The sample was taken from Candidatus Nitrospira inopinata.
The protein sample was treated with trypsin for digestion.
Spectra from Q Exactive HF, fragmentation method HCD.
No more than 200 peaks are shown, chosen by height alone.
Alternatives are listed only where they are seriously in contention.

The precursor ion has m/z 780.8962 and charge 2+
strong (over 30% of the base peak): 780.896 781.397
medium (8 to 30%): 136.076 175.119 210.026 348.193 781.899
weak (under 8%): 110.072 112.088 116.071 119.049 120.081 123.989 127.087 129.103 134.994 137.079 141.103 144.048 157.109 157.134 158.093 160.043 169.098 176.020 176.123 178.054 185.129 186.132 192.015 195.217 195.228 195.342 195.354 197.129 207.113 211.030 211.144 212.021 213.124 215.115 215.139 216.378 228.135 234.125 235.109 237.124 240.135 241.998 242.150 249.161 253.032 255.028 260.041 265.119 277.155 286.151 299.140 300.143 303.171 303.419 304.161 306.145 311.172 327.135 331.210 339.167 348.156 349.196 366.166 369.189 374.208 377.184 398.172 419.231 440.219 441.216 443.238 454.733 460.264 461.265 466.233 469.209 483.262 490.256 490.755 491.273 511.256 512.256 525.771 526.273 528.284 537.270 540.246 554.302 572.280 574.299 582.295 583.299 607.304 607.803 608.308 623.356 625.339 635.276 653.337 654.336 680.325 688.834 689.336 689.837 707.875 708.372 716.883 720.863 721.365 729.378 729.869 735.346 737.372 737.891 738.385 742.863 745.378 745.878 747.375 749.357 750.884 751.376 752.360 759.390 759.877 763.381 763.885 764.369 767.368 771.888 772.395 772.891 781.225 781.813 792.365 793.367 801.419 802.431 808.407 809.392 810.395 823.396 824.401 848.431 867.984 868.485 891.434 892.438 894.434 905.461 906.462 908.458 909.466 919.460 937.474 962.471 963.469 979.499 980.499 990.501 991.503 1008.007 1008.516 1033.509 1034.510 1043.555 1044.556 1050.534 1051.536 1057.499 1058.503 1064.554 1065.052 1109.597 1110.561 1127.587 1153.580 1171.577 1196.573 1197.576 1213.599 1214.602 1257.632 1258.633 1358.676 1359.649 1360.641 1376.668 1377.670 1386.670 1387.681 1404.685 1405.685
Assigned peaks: [(780.90, "precursor 2+"), (781.40, "precursor 2+ 13C"), (136.08, "imm Y"), (781.90, "precursor 2+ 13C2"), (175.12, "y1"), (348.19, "b3"), (688.83, "y11 2+"), (792.37, "y6-NH3"), (185.13, "b2"), (157.13, "a2"), (1033.51, "y9-NH3"), (962.47, "y8-NH3"), (1050.53, "y9"), (809.39, "y6"), (689.34, "y11 2+ 13C"), (979.50, "y8"), (299.14, "int. YY-CO"), (891.43, "y7-NH3"), (460.26, "y3"), (607.30, "y10 2+"), (1196.57, "y10-NH3"), (1359.65, "y11-NH3"), (1213.60, "y10"), (398.17, "int. YYA"), (908.46, "y7"), (327.14, "int. YY"), (1034.51, "y9-NH3 13C"), (1386.67, "b12"), (772.40, "precursor-H2O 2+ 13C"), (793.37, "y6-NH3 13C"), (582.30, "b5"), (525.77, "y9 2+"), (607.80, "y10 2+ 13C"), (653.34, "b6"), (469.21, "int. YYAA"), (745.38, "y12 2+"), (771.89, "precursor-H2O 2+"), (1358.68, "a12"), (1197.58, "y10-NH3 13C"), (306.15, "int. YAA"), (1051.54, "y9 13C"), (304.16, "y2"), (810.40, "y6 13C"), (963.47, "y8-NH3 13C"), (892.44, "y7-NH3 13C"), (511.26, "b4"), (1214.60, "y10 13C"), (1387.68, "b12 13C"), (454.73, "y7 2+"), (745.88, "y12 2+ 13C"), (980.50, "y8 13C"), (490.26, "y8 2+"), (554.30, "a5"), (483.26, "a4"), (772.89, "precursor-H2O 2+ 13C2"), (349.20, "b3 13C"), (1360.64, "y11-NH3 13C"), (654.34, "b6 13C"), (112.09, "imm R-NH3"), (235.11, "int. YA"), (625.34, "a6"), (1376.67, "y11"), (735.35, "y5-NH3"), (286.15, "y2-H2O"), (689.84, "y11 2+ 13C2"), (526.27, "y9 2+ 13C"), (277.16, "int. LY"), (608.31, "y10 2+ 13C2"), (1257.63, "b11"), (137.08, "imm Y 13C"), (909.47, "y7 13C"), (512.26, "b4 13C"), (443.24, "y3-NH3"), (680.33, "y11-NH3 2+"), (1377.67, "y11 13C"), (158.09, "y1-NH3"), (157.11, "y1-H2O"), (228.14, "int. AVG"), (583.30, "b5 13C"), (440.22, "int. LYY"), (572.28, "y4-NH3"), (461.27, "y3 13C"), (1258.63, "b11 13C"), (186.13, "b2 13C"), (242.15, "int. AAV"), (300.14, "int. YY-CO 13C"), (249.16, "int. LY-CO"), (490.76, "y8 2+ 13C"), (176.12, "y1 13C"), (207.11, "int. YA-CO")]
Ranking:
1) ALYYAAVGYERER, 0.99
Mods: none; Calculated mass: 1559.7732 Da; Precursor mass error: +2.9 ppm; Bond coverage: 10 of 12; Protein: RsbT co-antagonist protein RsbRD N-terminal domain-containing protein (NITINOP_2676, A0A0S4KW83); Residues: 130-142; Species: Candidatus Nitrospira; Neutral mass: 1559.778 Da; Order not shown by the fragments: G8-E10